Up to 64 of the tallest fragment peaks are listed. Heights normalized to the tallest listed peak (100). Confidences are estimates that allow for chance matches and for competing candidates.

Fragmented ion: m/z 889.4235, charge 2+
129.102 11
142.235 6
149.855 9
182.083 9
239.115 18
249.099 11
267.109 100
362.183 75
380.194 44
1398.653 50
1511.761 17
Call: HELPTDNEGYEAFKK [low, 60%]
Annotated peaks: 129.102 = y1-H2O, 239.115 = a2, 249.099 = b2-H2O, 267.109 = b2, 362.183 = b3-H2O, 380.194 = b3, 1398.653 = y12, 1511.761 = y13

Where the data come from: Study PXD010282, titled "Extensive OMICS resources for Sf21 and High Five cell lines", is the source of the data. The study covers Spodoptera frugiperda and Trichoplusia ni. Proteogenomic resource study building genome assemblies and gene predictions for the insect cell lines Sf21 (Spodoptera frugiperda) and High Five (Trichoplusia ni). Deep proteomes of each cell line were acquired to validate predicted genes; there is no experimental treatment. Sample conditions: strain: High Five; material: cells; extract: tryptic peptides, high pH reversed-phase prefractionated; method: MaxQuant Andromeda peak list, HCD FTMS. Digestion was done with trypsin. The software merged each recognised isotope cluster into one peak at charge 1.